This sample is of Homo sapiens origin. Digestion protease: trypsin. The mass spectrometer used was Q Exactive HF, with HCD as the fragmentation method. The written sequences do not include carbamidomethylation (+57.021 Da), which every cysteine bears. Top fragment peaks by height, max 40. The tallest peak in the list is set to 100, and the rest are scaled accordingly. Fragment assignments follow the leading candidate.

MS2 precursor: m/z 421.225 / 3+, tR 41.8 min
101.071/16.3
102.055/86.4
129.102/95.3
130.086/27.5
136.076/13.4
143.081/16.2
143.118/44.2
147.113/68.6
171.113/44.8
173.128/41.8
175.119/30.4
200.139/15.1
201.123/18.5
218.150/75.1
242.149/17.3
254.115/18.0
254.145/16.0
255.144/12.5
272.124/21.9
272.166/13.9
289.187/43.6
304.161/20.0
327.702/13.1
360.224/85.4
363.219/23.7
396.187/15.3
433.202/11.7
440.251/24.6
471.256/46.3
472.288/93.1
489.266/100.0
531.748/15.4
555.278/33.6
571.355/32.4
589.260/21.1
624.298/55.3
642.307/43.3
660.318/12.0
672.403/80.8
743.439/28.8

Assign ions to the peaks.
y1 = 147.113, y2 = 218.150, y3 = 289.187, y4 = 360.224, y5 = 489.266, b6 = 660.318, y1-H2O = 129.102, y1-NH3 = 130.086, y2-H2O = 200.139, y2-NH3 = 201.123, y5-H2O = 471.256, b4-H2O = 440.251, b5-H2O = 555.278, b6-H2O = 642.307, a1 = 102.055, int AA = 143.081, int EAA-H2O = 254.115, int EAA = 272.124

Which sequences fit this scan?
ESKLDSLEAAAK
Confidence: very high

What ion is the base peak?
That peak, m/z 489.266, is y5: the last 5 residues (EAAAK), charge 1+.